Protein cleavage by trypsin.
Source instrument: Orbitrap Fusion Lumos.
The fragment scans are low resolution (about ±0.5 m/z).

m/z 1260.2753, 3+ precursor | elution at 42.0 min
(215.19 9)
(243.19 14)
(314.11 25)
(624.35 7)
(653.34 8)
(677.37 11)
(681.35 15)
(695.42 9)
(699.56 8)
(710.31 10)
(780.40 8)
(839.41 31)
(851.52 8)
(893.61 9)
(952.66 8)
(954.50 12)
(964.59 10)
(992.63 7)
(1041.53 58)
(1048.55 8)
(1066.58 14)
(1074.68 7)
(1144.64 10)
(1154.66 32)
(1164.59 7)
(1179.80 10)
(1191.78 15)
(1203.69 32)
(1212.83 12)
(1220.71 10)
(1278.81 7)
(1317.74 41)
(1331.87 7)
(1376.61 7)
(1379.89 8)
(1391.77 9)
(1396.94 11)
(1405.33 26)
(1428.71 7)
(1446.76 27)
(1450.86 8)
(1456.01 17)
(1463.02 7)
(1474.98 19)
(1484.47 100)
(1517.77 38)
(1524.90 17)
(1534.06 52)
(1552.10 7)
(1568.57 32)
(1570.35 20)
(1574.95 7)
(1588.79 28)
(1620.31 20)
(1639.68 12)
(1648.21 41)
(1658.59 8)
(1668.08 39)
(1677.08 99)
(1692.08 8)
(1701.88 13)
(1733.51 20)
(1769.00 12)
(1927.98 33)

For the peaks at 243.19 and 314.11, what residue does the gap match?
Observed 70.92, residue mass 71.04, matched to alanine (A).

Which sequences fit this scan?
* ELALGGTAVGTGLNTHPDFPELAAEYISDETGTEFR (prob. 99%)

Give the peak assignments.
1484.47	y27^2+
1677.08	y32^2+
1041.53	y9
1534.06	y28^2+
1648.21	y31^2+
1317.74	y11
1668.08	y32-H2O^2+
1517.77	y13
1927.98	y17
1154.66	y10
1203.69	y21-H2O^2+
839.41	y7
1588.79	y14
1446.76	y12
1405.33	y25^2+
314.11	b3
1733.51	y33^2+
1524.90	y28-H2O^2+
1456.01	y26^2+
243.19	b2
1701.88	y15
1769.00	y34^2+
954.50	y8
1212.83	y21^2+
710.31	y6
964.59	y17^2+
1179.80	y34^3+
695.42	b8-H2O
215.19	a2
851.52	b10-H2O or y15^2+
952.66	b11-H2O
1428.71	y12-H2O
624.35	b7-H2O
1376.61	y24^2+